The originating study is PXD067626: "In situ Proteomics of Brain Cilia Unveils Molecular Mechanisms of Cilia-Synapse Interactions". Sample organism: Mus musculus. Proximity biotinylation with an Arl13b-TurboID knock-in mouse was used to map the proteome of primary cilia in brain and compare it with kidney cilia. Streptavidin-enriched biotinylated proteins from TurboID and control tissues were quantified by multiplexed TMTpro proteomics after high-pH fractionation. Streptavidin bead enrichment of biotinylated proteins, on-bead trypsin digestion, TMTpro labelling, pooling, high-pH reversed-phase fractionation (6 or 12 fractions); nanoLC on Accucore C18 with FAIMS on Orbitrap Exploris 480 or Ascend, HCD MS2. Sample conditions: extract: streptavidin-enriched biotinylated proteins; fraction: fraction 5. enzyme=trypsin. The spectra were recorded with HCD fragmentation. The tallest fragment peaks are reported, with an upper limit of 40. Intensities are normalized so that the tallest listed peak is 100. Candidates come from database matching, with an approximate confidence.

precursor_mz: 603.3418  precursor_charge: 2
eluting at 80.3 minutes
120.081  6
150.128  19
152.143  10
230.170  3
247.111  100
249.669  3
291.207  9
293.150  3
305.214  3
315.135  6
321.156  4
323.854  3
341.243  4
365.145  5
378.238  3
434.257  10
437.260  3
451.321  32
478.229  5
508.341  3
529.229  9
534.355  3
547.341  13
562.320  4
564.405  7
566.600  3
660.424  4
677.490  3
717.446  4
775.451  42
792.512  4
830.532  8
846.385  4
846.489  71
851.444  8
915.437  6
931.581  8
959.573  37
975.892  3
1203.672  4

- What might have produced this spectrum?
  [TMTpro]-ELLDALPM, probability 99%

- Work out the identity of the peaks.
  y2	247.111
b5	846.489
b4	775.451
b6	959.573
b2	547.341
b1	434.257
a6	931.581
b3	660.424
whole tag	305.214

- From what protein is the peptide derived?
  Ganglioside-induced differentiation-associated protein 1-like 1 (Gdap1l1, Q8VE33), residues 150 to 157.

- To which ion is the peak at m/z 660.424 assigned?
  m/z 660.424 corresponds to b3, i.e. the first 3 residues (ELL), charge 1+.

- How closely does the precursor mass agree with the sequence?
  Theoretical m/z = 603.3422, thus error = -0.6 ppm.